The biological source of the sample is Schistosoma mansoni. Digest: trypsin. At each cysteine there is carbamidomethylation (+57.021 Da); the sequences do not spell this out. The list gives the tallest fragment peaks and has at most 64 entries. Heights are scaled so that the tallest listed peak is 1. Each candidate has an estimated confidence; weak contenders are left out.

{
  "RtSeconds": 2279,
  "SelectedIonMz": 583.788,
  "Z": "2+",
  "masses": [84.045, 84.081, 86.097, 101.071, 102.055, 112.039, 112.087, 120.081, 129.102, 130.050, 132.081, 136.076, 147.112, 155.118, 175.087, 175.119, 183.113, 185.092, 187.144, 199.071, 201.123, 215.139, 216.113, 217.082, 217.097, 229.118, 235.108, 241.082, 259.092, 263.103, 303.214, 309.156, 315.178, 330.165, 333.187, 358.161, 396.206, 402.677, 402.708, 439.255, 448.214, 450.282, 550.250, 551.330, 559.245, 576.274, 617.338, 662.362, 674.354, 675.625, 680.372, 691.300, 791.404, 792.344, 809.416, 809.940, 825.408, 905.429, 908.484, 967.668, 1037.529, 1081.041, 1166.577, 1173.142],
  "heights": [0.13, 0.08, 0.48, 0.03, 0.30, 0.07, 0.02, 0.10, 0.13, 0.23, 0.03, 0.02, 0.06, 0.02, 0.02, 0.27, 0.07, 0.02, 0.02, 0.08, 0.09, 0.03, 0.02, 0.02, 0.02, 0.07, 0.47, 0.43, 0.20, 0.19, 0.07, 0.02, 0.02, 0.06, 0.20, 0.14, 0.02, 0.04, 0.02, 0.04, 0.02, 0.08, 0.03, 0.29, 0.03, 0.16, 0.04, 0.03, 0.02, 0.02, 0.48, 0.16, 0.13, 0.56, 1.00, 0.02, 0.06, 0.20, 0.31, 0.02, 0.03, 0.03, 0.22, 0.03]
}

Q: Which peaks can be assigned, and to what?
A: 84.045 immonium E-H2O | 84.081 immonium K-NH3 | 102.055 a1 | 112.087 immonium R-NH3 | 120.081 immonium F | 130.050 b1 | 175.119 y1 | 201.123 int EV-CO | 229.118 int EV | 241.082 b2-H2O | 259.092 b2 | 303.214 y2 | 330.165 a3 | 358.161 b3 | 396.206 y6-H2O++ | 450.282 y3 | 551.330 y4 | 662.362 y5-H2O | 680.372 y5 | 791.404 y6-H2O | 809.416 y6 | 908.484 y7 | 1037.529 y8 | 1166.577 precursor

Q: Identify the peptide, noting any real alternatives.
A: [+42.0106]-SEVEETFKR [high]
Probable co-eluting peptide: DFITDQDGTR (2+), giving 263.103 b2 | 333.187 y3 | 448.214 y4 | 576.274 y5 | 691.300 y6 | 792.344 y7 | 905.429 y8